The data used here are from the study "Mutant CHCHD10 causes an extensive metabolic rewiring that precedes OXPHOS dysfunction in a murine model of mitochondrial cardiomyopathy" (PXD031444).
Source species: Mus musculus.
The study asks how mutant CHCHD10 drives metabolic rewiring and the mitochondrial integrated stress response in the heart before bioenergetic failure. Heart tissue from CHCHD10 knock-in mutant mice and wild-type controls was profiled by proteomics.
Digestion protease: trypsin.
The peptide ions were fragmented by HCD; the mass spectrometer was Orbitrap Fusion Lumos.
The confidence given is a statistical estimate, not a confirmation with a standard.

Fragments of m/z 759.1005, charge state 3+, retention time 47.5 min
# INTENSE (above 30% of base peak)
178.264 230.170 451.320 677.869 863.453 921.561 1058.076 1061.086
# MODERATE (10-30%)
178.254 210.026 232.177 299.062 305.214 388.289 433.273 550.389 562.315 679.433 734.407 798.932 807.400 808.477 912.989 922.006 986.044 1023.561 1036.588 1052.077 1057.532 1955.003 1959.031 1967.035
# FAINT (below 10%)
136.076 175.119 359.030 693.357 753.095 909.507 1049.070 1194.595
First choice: (tmtpro)-QEMNK(tmtpro)DLEEVK(tmtpro)
Est. probability: 0.99
Alternative assignments: none
Elemental formula: C80[13C]21H170N18[15N]6O31S; Monoisotopic mass: 2274.2711 Da; Mass error: +3.8 ppm; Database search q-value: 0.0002; Protein's organism: Mus musculus; Measured neutral mass: 2274.280 Da; Order taken from the database: none
Peak assignments:
y1: 451.320
b6^2+: 677.869
b9^2+: 863.453
y5: 921.561
whole tag: 305.214
y2: 550.389
b8^2+: 798.932
b10^2+: 912.989
y3: 679.433
b1: 433.273
b2: 562.315
y4: 808.477
y6: 1036.588
b7^2+: 734.407
y10^2+: 922.006
b4: 807.400
b3: 693.357
precursor-H2O^3+: 753.095